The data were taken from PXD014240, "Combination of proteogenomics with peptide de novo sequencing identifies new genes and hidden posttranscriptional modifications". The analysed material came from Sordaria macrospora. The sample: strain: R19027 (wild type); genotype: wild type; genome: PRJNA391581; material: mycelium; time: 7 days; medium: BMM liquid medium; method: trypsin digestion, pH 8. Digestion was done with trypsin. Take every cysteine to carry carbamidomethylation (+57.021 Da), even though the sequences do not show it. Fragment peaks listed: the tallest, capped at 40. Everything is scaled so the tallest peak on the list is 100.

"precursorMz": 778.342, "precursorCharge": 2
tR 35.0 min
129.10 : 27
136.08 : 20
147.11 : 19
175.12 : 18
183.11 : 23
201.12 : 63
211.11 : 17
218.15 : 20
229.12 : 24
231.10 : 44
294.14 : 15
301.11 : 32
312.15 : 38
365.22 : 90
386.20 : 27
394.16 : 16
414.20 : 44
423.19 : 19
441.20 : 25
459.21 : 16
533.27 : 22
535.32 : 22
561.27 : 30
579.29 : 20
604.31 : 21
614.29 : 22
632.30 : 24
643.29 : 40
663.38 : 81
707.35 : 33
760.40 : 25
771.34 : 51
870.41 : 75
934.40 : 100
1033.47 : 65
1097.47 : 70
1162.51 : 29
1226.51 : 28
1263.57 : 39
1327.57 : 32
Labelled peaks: y(1) at 175.12; y(5) at 643.29; y(6) at 771.34; y(7) at 934.40; y(8) at 1097.47; y(9) at 1226.51; y(10) at 1327.57; b(2) at 229.12; b(4) at 459.21; y(5)-CH4SO at 579.29; y(6)-CH4SO at 707.35; y(7)-CH4SO at 870.41; y(8)-CH4SO at 1033.47; y(9)-CH4SO at 1162.51; y(10)-CH4SO at 1263.57; b(2)-H2O at 211.11; b(3)-H2O at 312.15; b(4)-H2O at 441.20; a(2) at 201.12; internal TEY at 394.16; imm Y at 136.08
Leading candidate: EVTEYYQSM(ox)YAR 0.99
Modified residues: oxidation on M9 | Formula: C68H98N16O24S | Calculated mass: 1554.6661 Da | Share of listed intensity explained: 57% | Protein's organism: Sordaria macrospora | Precursor neutral mass: 1554.669 Da